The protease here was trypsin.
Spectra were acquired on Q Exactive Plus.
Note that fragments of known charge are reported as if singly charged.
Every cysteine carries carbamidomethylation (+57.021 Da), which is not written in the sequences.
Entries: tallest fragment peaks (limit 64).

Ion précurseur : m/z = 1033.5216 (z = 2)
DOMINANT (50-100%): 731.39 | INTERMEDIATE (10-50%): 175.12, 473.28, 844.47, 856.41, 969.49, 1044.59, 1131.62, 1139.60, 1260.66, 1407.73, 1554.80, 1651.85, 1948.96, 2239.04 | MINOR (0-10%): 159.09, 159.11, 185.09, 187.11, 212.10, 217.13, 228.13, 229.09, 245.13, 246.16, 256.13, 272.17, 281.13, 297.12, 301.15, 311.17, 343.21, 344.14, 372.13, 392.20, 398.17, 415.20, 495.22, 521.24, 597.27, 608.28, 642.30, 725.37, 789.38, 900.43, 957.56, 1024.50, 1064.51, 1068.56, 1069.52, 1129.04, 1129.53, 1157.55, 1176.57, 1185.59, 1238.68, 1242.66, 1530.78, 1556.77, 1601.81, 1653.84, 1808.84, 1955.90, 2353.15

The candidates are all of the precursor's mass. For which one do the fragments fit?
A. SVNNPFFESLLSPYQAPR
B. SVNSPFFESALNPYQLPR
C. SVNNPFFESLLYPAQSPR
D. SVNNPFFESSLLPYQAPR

It is D, SVNNPFFESSLLPYQAPR. b and y ions that find a matching peak: 13 for A, 4 for B, 11 for C and 15 for D.

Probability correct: 0.99
What each peak is: 159.11 (a2) | 175.12 (y1) | 187.11 (b2) | 212.10 (NP internal) | 217.13 (PF-CO internal) | 229.09 (NN internal) | 245.13 (PF internal) | 272.17 (y2) | 301.15 (b3) | 343.21 (y3) | 392.20 (PFF internal) | 398.17 (b4-NH3) | 415.20 (b4) | 495.22 (b5-NH3) | 521.24 (PFFE internal) | 642.30 (b6-NH3) | 731.39 (y6) | 844.47 (y7) | 957.56 (y8) | 1044.59 (y9) | 1131.62 (y10) | 1242.66 (y11-H2O) | 1260.66 (y11) | 1407.73 (y12) | 1554.80 (y13) | 1651.85 (y14)